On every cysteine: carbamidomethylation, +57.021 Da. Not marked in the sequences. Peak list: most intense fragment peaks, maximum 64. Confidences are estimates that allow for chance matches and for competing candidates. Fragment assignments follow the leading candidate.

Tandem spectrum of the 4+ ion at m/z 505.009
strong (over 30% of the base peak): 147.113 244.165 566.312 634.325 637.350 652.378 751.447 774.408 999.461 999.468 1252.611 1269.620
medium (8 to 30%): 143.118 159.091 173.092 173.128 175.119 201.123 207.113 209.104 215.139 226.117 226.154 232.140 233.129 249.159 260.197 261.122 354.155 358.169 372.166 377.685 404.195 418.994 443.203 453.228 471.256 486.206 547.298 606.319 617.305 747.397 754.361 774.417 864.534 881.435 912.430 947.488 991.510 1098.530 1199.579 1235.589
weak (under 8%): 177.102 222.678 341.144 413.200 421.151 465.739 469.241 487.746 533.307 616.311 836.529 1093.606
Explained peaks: {"y9": 999.468, "b5": 634.325, "y2": 244.165, "y12-H2O": 1252.611, "y1": 147.113, "y10": 1098.530, "b4": 471.256, "y5": 617.305, "b6": 747.397, "y8": 912.430, "y11": 1199.579, "y3": 404.195, "a5": 606.319, "y2-H2O": 226.154, "y6^2+": 377.685, "y6": 754.361, "b3": 358.169, "b2-NH3": 226.117, "b5-H2O": 616.311, "y7^2+": 413.200, "b3-NH3": 341.144}
Candidate: KNDIYIATVSSAHNVCPK
Est. probability: 0.99
Backbone bonds with an ion: 14 of 17 | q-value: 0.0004 | Protein's organism: Verticillium dahliae | Order not fixed by the main ion series: K1-D3, N14-V15

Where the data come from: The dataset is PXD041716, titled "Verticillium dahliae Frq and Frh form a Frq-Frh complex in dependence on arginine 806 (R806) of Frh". The biological source of the sample is Verticillium dahliae JR2. Proteolysis: trypsin. The measurements were made on Q Exactive HF. Fragments with a clear isotope pattern were recalculated as singly charged ions.